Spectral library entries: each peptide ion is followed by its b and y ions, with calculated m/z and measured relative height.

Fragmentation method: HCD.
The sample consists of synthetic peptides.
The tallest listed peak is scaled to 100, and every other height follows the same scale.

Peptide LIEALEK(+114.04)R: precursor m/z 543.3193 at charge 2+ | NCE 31
175.12 5 y1
227.18 24 b2
330.20 2 y4(2+)
356.22 7 b3
417.26 10 y2
427.26 5 b4
486.78 3 y7(2+)
546.30 17 y3
659.38 22 y4
730.42 39 y5
859.46 100 y6
972.55 8 y7

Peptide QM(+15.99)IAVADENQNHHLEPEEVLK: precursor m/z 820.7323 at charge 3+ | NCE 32
147.11 74 y1
260.20 77 y2
276.10 76 b2
359.27 31 y3
389.19 21 b3
460.22 11 b4
488.31 21 y4
547.30 10 y9(2+)
615.83 6 y10(2+)
617.35 6 y5
714.40 100 y6
793.90 15 y13(2+)
843.45 32 y7
858.42 37 y14(2+)
874.40 10 b8
915.93 29 y15(2+)
951.45 81 y16(2+)
956.53 29 y8
988.44 6 b9
1000.99 39 y17(2+)
1036.51 27 y18(2+)
1093.05 21 y19(2+)
1344.69 6 y11

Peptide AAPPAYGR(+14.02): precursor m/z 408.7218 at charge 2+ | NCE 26
143.08 2 b2
289.16 20 y5(2+)
337.68 100 y6(2+)
409.22 2 y3
480.26 4 y4
577.31 26 y5
674.36 8 y6

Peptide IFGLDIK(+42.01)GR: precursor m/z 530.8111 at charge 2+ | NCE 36
175.12 3 y1
232.14 5 y2
261.16 11 b2
318.18 13 b3
372.22 1 y6(2+)
402.25 9 y3
474.27 1 y8(2+)
515.33 27 y4
630.36 32 y5
743.44 10 y6
800.46 100 y7
947.53 32 y8

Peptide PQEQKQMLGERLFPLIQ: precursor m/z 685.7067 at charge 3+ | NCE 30
147.08 100 y1
226.12 16 b2
260.16 32 y2
355.16 10 b3
470.30 8 y4
483.22 6 b4
611.31 5 b5
663.34 3 b11(2+)
719.88 7 b12(2+)
739.37 2 b6
793.41 53 b13(2+)
841.94 15 b14(2+)
870.41 2 b7
898.48 92 b15(2+)
955.02 29 b16(2+)
983.50 2 b8
1072.61 3 y9
1585.82 1 b13

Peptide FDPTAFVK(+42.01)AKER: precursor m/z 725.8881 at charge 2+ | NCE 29
175.12 2 y1
263.10 4 b2
304.16 2 y2
432.26 2 y3
495.79 5 y8(2+)
503.29 5 y4
532.24 3 b5
546.31 4 y9(2+)
594.84 100 y10(2+)
652.35 9 y11(2+)
673.40 8 y5
679.31 2 b6
772.47 11 y6
919.54 16 y7
990.57 11 y8
1091.62 6 y9
1188.67 9 y10

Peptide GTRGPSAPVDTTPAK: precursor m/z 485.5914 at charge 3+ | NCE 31
147.11 8 y1
159.08 1 b2
218.15 3 y2
314.16 5 b7(2+)
315.20 41 y3
362.69 28 b8(2+)
372.20 2 b4
412.22 3 b9(2+)
414.73 75 y8(2+)
416.25 7 y4
450.25 1 y9(2+)
469.25 2 b5
517.30 15 y5
520.26 1 b11(2+)
556.28 14 b6
627.32 100 b7
632.33 69 y6
731.39 30 y7
823.44 1 b9
828.45 23 y8